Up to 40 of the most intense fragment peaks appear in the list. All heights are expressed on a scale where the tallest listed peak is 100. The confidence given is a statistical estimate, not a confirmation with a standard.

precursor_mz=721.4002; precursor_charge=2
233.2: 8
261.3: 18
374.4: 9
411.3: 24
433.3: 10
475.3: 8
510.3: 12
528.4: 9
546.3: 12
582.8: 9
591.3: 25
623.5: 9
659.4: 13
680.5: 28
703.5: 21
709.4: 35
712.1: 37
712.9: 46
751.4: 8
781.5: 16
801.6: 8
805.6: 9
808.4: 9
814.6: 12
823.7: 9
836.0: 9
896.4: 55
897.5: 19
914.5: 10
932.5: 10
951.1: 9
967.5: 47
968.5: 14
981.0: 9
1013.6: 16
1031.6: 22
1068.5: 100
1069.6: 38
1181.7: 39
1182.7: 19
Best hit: FLITADTGIVTYK, 99%
Modified residues: none
Chemical formula: C68H108N14O20
Calculated monoisotopic mass: 1440.7864 Da
Bond coverage: 9 of 12
Neutral mass: 1440.786 Da
Order not fixed by the main ion series: F1-L2, T11-K13
Peaks accounted for: [(233.2, "a(2)"), (261.3, "b(2)"), (374.4, "b(3)"), (411.3, "y(3)"), (475.3, "b(4)"), (510.3, "y(4)"), (528.4, "b(5)-H2O"), (546.3, "b(5)"), (591.3, "y(11)++"), (623.5, "y(5)"), (680.5, "y(6)"), (712.9, "precursor-H2O++"), (781.5, "y(7)"), (801.6, "b(8)-H2O"), (896.4, "y(8)"), (897.5, "y(8) M+1"), (914.5, "b(9)-H2O"), (932.5, "b(9)"), (967.5, "y(9)"), (968.5, "y(9) M+1"), (1013.6, "b(10)-H2O"), (1031.6, "b(10)"), (1068.5, "y(10)"), (1069.6, "y(10) M+1"), (1181.7, "y(11)"), (1182.7, "y(11) M+1")]

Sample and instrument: The study covers Bathymodiolus thermophilus and Bathymodiolus azoricus. The sample: material: gill tissue. Digestion enzyme: trypsin. Fragment masses are of low resolution, good to about 0.5 m/z.